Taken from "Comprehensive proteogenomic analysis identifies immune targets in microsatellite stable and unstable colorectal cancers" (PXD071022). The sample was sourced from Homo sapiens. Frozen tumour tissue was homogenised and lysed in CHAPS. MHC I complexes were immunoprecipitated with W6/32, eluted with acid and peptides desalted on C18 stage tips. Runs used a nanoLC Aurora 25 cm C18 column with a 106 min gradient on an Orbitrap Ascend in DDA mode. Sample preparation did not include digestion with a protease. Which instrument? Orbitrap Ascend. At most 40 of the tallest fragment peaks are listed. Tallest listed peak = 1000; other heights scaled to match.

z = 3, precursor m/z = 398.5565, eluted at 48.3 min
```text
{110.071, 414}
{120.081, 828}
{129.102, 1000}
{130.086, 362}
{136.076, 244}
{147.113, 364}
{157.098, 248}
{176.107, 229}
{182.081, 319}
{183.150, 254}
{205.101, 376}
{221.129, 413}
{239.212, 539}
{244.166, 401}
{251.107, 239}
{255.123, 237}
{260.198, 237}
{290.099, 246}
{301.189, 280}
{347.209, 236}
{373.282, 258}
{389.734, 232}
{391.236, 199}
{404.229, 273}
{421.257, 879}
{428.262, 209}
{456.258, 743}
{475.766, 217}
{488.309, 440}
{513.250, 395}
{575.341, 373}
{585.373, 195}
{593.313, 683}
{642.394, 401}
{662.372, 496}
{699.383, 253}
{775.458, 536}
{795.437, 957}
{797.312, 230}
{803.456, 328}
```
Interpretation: KAFGQSSDLLK (confident, 99%)
Modifications: none
Chemical formula: C53H88N14O17
Explained intensity: 32%
Bonds covered: 8 of 10
Taxon: Homo sapiens
Fragment ions:
- y1, 147.11
- y2, 260.20
- y3, 373.28
- y4, 488.31
- y5, 575.34
- y6, 662.37
- b3, 347.21
- b4, 404.23
- y1-18, 129.10
- y1-17, 130.09
- internal-SSD, 290.10
- immonium F, 120.08